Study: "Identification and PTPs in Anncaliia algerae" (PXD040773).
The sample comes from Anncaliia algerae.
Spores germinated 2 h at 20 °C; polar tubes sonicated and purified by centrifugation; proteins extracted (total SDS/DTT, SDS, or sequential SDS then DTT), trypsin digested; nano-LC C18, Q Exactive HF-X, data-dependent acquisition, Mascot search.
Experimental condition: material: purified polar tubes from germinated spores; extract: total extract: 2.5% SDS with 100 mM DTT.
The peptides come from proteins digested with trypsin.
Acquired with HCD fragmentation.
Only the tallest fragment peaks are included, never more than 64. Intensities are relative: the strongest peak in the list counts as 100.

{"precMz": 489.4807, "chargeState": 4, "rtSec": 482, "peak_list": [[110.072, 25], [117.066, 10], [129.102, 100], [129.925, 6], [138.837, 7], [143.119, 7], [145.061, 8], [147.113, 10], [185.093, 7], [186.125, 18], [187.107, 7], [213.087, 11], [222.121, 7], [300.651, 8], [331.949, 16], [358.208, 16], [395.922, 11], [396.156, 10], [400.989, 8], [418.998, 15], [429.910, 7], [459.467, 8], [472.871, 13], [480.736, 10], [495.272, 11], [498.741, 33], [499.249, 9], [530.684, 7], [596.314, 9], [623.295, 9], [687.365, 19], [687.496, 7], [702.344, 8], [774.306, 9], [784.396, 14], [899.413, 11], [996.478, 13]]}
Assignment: SGGNHSSFGKPDSTTHGGPK, probability 99%
Modifications: none
Molecular formula: C81H123N27O30
Calculated mass: 1953.8929 Da
Precursor error: +0.4 ppm
Intensity explained: 53%
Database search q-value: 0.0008
Source protein: Bromo domain-containing protein (H312_02738, A0A059EYC7)
Residues: 62-81
Neutral mass: 1953.894 Da
Stretches of unproven order: G3-K10, S13-T14, G17-P19
Assignments: {"129.102": "y_1-H2O", "498.741": "y_10^2+", "110.072": "imm H", "358.208": "y_4", "784.396": "y_8", "996.478": "y_10", "495.272": "y_5", "899.413": "y_9", "117.066": "a_2", "147.113": "y_1", "623.295": "y_19^3+", "596.314": "y_6", "145.061": "b_2"}